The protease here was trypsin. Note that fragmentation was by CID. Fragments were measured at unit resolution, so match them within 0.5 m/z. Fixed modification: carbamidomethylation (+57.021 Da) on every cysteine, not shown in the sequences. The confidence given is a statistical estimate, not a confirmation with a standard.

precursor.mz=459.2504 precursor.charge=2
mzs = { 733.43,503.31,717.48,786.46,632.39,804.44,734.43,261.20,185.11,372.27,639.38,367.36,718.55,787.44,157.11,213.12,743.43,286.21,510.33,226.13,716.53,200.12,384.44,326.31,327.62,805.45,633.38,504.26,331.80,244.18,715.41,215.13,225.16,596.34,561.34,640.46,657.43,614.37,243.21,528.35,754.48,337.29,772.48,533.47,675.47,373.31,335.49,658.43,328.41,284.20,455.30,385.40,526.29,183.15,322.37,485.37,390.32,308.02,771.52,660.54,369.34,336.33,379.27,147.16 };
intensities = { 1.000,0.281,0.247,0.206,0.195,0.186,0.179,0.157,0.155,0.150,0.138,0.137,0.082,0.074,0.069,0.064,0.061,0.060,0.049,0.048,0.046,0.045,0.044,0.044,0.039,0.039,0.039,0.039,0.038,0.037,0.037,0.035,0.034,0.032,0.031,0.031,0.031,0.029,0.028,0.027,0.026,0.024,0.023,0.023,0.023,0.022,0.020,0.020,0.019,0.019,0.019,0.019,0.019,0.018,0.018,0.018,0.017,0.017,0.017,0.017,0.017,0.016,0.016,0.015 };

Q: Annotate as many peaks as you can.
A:
  147.16 y1
  157.11 a2
  185.11 b2
  244.18 y2-NH3
  261.20 y2
  286.21 b3
  367.36 y6++
  372.27 y3-H2O
  373.31 y3-H2O isotope
  503.31 y4
  504.26 y4 isotope
  510.33 b5-H2O
  528.35 b5
  614.37 y5-H2O
  632.39 y5
  633.38 y5 isotope
  639.38 b6-H2O
  640.46 b6-H2O isotope
  657.43 b6
  715.41 y6-H2O
  733.43 y6
  734.43 y6 isotope
  743.43 a7
  754.48 b7-NH3
  786.46 y7-H2O
  804.44 y7
  805.45 y7 isotope

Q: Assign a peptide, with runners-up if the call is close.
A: IATELENK
Confidence in the match: firm

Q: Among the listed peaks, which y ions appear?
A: y1, y2, y4, y5, y6 and y7.